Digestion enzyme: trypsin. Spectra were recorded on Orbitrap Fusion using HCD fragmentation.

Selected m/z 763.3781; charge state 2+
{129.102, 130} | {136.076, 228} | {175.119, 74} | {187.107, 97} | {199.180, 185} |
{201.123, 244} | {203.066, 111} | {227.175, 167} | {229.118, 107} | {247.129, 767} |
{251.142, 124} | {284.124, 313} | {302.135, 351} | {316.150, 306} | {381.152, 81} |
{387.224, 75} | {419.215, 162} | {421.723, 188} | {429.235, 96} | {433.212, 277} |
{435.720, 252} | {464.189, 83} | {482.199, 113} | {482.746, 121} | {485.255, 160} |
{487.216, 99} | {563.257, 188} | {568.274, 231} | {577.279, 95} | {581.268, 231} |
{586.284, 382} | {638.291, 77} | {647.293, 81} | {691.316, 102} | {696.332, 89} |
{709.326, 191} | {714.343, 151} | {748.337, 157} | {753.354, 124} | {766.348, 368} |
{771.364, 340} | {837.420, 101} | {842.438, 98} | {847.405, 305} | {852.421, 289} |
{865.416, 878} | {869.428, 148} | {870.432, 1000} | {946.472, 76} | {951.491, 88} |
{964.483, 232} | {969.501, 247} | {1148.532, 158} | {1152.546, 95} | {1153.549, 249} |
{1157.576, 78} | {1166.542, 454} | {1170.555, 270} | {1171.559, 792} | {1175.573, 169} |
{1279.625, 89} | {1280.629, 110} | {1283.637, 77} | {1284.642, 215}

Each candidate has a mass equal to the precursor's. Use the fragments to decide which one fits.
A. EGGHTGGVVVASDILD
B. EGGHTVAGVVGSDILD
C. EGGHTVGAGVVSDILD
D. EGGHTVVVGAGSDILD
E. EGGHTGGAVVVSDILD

Chosen: C (EGGHTVGAGVVSDILD). Looking at matched b and y ions, we get 7 for A, 9 for B, 13 for C, 8 for D and 10 for E.

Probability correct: 99%
Fragment ions: 229.12 y2-H2O, 247.13 y2, 284.12 internal VSD-H2O, 302.14 internal VSD, 316.15 internal SDI, 381.15 b4, 429.24 internal SDIL, 433.21 b10++, 464.19 b5-H2O, 482.20 b5, 482.75 b11++, 563.26 b6-H2O, 581.27 b6, 638.29 b7, 691.32 b8-H2O, 709.33 b8, 748.34 b9-H2O, 766.35 b9, 837.42 a10, 847.41 b10-H2O, 865.42 b10, 946.47 b11-H2O, 964.48 b11, 1148.53 b13-H2O, 1166.54 b13, 1279.63 b14, 1280.63 b14 isotope